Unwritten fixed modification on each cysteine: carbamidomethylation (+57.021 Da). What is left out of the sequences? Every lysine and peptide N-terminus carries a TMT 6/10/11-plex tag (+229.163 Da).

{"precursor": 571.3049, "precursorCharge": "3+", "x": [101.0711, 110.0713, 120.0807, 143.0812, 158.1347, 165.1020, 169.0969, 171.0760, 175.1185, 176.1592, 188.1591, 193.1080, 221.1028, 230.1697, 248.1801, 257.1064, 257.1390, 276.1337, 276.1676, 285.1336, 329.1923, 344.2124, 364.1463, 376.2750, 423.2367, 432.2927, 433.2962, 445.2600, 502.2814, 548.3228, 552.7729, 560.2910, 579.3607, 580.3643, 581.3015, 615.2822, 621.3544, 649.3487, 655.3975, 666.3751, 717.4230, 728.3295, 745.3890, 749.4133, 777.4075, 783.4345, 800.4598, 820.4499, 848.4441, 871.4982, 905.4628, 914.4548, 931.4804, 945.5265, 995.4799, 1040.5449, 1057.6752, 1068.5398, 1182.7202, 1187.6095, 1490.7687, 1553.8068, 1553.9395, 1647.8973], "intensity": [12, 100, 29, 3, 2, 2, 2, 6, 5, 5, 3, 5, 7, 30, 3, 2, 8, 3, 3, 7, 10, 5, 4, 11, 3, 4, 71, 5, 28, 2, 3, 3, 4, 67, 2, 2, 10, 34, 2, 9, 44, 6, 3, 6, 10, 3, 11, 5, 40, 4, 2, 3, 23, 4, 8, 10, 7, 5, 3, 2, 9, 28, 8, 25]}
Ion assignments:
mz,ion
376.28,y1 +K
433.30,y2 +G
580.36,y3 +F
717.42,y4 +H
344.21,b1 +N
445.26,b2 +T
502.28,b3 +G
649.35,b4 +F
777.41,b5 +Q
848.44,b6 +A
995.48,b7 +M[Oxidation]
800.46,y5-CH4SO
871.50,y6-CH4SO
931.48,b7-CH4SO
1068.54,b8-CH4SO
621.35,a4
749.41,a5
820.45,a6
257.14,int. HF-CO
276.13,int. FQ
285.13,int. HF
101.07,imm. Q
110.07,imm. H
120.08,imm. F
230.17,intact tag
Match: NTGFQAM[Oxidation]HFGK
Confidence: 99%
Runners-up: none found
Modifications: oxidation on M7; Precursor mass error: +0.7 ppm; Matched intensity: 73%; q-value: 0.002; Protein: deoxyhypusine synthase (NEMVEDRAFT_v1g172583, A7SNR4); Precursor neutral mass: 1710.893 Da

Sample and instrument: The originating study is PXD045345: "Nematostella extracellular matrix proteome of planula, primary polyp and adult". Sample origin: Nematostella vectensis. Conditions of this sample: material: decellularized mesoglea (extracellular matrix). For digestion, trypsin was used. Spectra from Q Exactive.